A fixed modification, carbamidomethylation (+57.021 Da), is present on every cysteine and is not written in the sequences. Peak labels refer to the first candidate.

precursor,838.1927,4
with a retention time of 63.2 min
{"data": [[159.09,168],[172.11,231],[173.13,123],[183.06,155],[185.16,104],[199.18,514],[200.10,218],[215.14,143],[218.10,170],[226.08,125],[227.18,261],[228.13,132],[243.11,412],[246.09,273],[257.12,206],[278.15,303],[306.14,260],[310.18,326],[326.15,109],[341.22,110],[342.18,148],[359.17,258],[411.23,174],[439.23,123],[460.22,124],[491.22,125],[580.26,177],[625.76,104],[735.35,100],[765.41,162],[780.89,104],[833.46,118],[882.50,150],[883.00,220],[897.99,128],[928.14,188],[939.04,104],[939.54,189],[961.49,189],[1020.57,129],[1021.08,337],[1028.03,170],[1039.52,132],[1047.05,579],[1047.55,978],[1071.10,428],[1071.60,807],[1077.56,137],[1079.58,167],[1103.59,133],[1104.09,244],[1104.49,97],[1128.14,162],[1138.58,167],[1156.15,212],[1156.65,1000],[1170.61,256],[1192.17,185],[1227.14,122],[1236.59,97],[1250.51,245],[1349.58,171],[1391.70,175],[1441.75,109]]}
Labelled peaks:
310.18 y2 +YK
765.41 y7
1079.58 y9 +WK
1028.03 y17^2
1077.56 y18^2 +V
1170.61 y19^2 +W
1227.14 y20^2 +I
1391.70 y23^2 +AEE
928.14 y23^3
227.18 b2 +LI
341.22 b3 +N
199.18 a2
159.09 immonium W
Proposed sequence: LINQVAEEIWVCEKETVTKWKGGILDYK
Posterior probability: 90%
Alternative assignments: none close
Molecular formula: C153H241N37O45S
Theoretical neutral mass: 3348.7428 Da
Share of listed intensity explained: 19%
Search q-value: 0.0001
Residues whose order the peaks leave open: Q4-V5, A6-E8, C12-K19, W20-K21, G22-D26, Y27-K28

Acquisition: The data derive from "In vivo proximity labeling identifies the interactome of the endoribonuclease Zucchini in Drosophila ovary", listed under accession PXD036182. The biological material was derived from Drosophila melanogaster. The sample: material: ovary; genotype: transgenic Zucchini-TurboID; treatment: bait: Zucchini-TurboID; extract: streptavidin-enriched biotinylated peptides. The protease used was trypsin. Setup: Orbitrap Eclipse, HCD.